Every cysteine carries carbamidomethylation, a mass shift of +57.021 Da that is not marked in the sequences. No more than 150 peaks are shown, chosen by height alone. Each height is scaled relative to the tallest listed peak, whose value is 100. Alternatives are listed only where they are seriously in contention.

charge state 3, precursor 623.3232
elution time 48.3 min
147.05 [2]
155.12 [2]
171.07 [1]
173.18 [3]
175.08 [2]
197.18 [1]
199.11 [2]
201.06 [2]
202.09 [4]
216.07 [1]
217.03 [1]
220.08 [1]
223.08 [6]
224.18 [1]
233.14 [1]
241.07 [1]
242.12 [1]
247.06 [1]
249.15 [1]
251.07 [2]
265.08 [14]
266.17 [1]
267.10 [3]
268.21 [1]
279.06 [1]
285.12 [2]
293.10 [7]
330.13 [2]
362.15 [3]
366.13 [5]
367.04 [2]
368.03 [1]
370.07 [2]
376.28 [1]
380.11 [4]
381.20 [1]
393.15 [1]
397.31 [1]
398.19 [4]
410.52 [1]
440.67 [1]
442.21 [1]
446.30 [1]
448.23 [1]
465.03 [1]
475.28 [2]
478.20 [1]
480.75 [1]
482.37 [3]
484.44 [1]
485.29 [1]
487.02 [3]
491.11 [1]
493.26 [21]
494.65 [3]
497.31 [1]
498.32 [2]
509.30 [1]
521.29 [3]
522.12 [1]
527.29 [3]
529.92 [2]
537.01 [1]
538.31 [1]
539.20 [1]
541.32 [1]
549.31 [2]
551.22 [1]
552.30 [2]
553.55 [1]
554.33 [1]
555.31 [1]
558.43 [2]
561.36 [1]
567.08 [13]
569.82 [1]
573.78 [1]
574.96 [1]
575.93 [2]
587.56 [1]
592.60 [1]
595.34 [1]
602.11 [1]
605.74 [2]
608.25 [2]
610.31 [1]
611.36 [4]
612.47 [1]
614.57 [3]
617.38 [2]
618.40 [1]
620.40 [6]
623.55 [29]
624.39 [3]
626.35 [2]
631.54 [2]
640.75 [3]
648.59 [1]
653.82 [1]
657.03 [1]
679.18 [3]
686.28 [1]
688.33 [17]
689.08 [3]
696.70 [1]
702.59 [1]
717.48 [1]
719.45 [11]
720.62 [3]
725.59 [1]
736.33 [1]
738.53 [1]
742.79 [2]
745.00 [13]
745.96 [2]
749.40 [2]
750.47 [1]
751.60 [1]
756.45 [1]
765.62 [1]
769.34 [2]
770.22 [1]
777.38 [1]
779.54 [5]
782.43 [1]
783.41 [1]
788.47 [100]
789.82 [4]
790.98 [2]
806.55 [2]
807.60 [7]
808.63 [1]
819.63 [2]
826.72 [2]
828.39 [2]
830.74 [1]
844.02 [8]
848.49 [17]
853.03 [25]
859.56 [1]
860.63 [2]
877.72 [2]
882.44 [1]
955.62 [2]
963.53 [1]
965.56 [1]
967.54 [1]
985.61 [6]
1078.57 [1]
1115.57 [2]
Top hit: YESLELCR[Label:13C(6)15N(4)]PVLQQGR[Label:13C(6)15N(4)] (secure)
PTMs: a heavy SILAC label on R8 and a heavy SILAC label on R15; Monoisotopic mass: 1866.9525 Da; Error: -2.5 ppm; Share of listed intensity explained: 44%; Source protein: Clathrin heavy chain 1 (CLTC, Q00610); Position in protein: 430-444; Organism: Homo sapiens; Precursor neutral mass: 1866.948 Da
Peak identities: 265.08 a2; 293.10 b2; 362.15 b3-H2O; 380.11 b3; 381.20 b3 iso1; 475.28 b4-H2O; 493.26 b4; 567.08 y9^2+; 611.36 y5; 612.47 y5 iso1; 688.33 y11^2+; 745.00 y12^2+; 788.47 y13^2+; 807.60 y7; 808.63 y7 iso1; 853.03 y14^2+

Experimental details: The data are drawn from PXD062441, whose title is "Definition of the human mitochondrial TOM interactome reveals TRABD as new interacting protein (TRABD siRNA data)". The sample was prepared from Homo sapiens. The sample: strain: HEK293 Flp-In T-REx; material: whole cell lysate; medium: SILAC DMEM high glucose with 10% dialyzed FBS; time: 72 h after siRNA transfection; silac mix: TRABD siRNA versus non-targeting siRNA. The sample was digested using trypsin. MS instrument: Orbitrap Ascend | fragmentation: HCD. MS2 resolution: low (0.5 m/z tolerance).